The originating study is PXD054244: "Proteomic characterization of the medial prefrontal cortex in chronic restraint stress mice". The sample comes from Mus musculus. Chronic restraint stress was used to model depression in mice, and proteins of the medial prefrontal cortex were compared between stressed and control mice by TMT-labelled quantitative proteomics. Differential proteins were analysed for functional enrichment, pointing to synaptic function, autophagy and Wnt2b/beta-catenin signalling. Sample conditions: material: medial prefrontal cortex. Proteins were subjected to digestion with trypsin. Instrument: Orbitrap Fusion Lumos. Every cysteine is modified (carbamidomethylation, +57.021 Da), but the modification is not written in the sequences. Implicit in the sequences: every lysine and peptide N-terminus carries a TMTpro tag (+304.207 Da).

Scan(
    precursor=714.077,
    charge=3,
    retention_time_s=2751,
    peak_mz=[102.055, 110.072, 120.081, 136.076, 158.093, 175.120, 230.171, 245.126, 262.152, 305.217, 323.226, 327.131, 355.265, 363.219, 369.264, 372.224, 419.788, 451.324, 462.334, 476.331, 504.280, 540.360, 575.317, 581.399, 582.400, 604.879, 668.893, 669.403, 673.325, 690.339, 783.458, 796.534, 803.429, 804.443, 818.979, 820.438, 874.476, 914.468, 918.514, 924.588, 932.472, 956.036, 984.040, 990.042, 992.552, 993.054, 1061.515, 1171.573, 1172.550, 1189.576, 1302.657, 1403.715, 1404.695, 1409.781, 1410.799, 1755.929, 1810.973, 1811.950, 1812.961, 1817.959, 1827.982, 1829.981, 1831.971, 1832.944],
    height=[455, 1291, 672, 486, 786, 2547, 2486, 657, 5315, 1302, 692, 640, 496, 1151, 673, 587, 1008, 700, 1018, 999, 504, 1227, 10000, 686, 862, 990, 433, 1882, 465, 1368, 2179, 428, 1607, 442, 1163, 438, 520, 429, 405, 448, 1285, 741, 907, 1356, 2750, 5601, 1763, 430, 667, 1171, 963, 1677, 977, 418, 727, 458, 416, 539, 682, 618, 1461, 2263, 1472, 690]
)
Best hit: KTLQEEIDALESR - 99%
Modified residues: only the fixed ones | Calculated mass: 2139.2032 Da | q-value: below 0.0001 | Organism: Mus musculus | Measured neutral mass: 2139.209 Da | Residues whose order the peaks leave open: L10-E11
Peak identities: y1 +R (175.120); y2 +S (262.152); y4 +LE (504.280); y5 +A (575.317); y6 +D (690.339); y7 +I (803.429); y8 +E (932.472); y9 +E (1061.515); y10 +Q (1189.576); y11 +L (1302.657); y12 +T (1403.715); b1^2 +K (369.264); b2^2 +T (419.788); b3^2 +L (476.331); b4^2 +Q (540.360); b5^2 +E (604.879); b6^2 +E (669.403); b8^2 +ID (783.458); b9^2 +A (818.979); y1-NH3 (158.093); y2-NH3 (245.126); y6-NH3 (673.325); y8-H2O (914.468); y10-H2O (1171.573); y10-NH3 (1172.550); immonium E (102.055); tag ion (305.217)